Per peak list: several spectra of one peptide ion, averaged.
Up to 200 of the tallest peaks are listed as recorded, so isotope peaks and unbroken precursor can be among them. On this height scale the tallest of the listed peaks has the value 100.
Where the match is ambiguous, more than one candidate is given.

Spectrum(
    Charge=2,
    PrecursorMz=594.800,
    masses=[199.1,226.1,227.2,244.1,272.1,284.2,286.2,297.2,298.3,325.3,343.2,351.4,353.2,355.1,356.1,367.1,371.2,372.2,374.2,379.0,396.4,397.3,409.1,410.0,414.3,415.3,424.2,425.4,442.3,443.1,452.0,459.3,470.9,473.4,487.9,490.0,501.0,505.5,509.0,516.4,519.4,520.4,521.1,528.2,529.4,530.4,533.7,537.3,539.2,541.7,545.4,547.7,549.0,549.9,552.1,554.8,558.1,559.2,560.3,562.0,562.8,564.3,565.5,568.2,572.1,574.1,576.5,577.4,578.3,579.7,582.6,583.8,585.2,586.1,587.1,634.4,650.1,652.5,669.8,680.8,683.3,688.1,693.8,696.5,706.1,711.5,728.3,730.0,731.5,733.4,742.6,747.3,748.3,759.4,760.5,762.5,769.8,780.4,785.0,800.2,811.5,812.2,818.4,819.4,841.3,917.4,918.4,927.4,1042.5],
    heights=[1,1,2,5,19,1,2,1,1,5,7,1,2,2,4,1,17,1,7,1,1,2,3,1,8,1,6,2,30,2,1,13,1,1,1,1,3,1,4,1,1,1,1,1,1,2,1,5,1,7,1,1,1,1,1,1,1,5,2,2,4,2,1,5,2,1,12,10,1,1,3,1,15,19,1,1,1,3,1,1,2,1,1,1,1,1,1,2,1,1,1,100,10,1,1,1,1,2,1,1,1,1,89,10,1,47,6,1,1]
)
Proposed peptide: DGVVAPIQM[+15.9949]DK
Certainty: very high
Other candidates: none found
Mods: oxidation on M9; Formula: C50H85N13O18S; Calculated mass: 1187.5856 Da; Backbone bonds with an ion: 6 of 10; Taxon: Schizosaccharomyces pombe; Order taken from the database: D1-G2, P6-I7, M9-K11
Fragment ions: 747.3 y6, 818.4 y7, 917.4 y8, 442.3 b5, 586.1 prec-H2O(2+), 272.1 b3, 371.2 b4, 459.3 y8(2+), 748.3 y6 M+1, 819.4 y7 M+1, 414.3 a5, 374.2 y6(2+), 343.2 a4, 424.2 b5-H2O, 918.4 y8 M+1, 537.3 y4, 509.0 y9(2+), 409.1 y3, 652.5 b7, 425.4 b5-H2O M+1, 780.4 b8, 443.1 b5 M+1, 372.2 b4 M+1

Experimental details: Species of origin: Schizosaccharomyces pombe. Frag. method: CID. The fragment scans are low resolution (about ±0.5 m/z).